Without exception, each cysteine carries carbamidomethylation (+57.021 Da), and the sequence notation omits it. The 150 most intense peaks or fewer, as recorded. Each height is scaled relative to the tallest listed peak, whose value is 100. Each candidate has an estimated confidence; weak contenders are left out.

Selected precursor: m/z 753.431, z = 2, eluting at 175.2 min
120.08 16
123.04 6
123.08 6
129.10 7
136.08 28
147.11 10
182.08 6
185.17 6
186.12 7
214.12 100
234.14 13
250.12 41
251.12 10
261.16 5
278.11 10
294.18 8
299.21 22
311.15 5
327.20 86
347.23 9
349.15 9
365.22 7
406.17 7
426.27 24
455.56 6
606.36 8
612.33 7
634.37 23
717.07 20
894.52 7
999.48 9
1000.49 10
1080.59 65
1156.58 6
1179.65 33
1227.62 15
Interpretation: [Carbamyl]-GLLVGEFLSTVLSK
ID confidence: 90%
Modifications: carbamylation on the N-terminus; Elemental formula: C69H116N16O21; Intensity explained: 66%; Bonds covered: 8 of 13; Precursor neutral mass: 1504.847 Da
Assignments: 120.08 = F immonium, 129.10 = y1-H2O, 147.11 = y1, 186.12 = a2, 214.12 = b2, 234.14 = y2, 261.16 = int(FL), 299.21 = a3, 327.20 = b3, 347.23 = y3, 426.27 = b4, 612.33 = b6, 634.37 = y6, 894.52 = y8, 1080.59 = y10, 1179.65 = y11

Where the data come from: The digesting enzyme was trypsin. Instrument of acquisition: Q Exactive Plus.